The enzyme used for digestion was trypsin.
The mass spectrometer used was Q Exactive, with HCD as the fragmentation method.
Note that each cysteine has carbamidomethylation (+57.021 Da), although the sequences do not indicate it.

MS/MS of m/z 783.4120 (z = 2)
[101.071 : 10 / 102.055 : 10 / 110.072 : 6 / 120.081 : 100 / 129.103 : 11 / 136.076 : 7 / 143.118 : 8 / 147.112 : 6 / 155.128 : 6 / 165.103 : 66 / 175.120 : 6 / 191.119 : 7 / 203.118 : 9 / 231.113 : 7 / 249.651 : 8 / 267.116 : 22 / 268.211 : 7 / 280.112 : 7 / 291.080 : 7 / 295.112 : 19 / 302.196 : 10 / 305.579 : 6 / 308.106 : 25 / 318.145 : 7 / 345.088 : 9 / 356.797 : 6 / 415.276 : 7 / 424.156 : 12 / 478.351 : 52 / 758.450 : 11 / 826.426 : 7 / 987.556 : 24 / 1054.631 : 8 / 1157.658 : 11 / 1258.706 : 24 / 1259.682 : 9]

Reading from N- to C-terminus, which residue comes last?
The residue is lysine (K).

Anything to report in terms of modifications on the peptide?
Yes. Reportable: a heavy SILAC label on K13.

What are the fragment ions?
155.128 [y1], 302.196 [y2], 415.276 [y3], 758.450 [y6], 987.556 [y8], 1157.658 [y10], 1258.706 [y11], 308.106 [b2], 280.112 [a2], 101.071 [immonium Q], 102.055 [immonium E], 120.081 [immonium F]

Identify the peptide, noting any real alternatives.
* FCTGLTQIETLFK[Label:13C(6)15N(2)] | 99%

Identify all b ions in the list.
b2.

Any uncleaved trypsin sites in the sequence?
No missed sites.

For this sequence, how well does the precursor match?
The computed m/z is 783.4098; the error is therefore +2.8 ppm.